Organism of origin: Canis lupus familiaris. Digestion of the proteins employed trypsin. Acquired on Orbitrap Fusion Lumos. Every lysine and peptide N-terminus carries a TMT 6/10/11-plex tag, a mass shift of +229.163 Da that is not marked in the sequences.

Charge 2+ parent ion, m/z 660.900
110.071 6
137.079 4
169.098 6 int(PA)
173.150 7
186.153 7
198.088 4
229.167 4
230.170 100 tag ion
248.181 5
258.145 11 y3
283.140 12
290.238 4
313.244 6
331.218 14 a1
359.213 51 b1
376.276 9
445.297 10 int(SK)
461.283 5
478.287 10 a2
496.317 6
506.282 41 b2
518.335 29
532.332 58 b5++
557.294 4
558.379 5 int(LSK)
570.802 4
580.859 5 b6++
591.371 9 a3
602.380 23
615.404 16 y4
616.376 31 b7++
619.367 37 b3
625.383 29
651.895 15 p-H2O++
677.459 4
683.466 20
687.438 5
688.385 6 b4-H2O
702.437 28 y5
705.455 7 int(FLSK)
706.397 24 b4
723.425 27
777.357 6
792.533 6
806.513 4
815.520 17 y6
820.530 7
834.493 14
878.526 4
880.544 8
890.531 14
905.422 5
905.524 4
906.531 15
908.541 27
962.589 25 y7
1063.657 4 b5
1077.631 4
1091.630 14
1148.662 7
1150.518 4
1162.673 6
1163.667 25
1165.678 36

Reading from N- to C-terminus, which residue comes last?
A, alanine.

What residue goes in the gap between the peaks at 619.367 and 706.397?
Delta = 87.030; match: serine (S) (residue mass 87.032).

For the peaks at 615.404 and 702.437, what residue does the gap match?
Observed 87.033, residue mass 87.032, matched to serine (S).

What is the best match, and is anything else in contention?
EFLSKPAA
Confidence: very high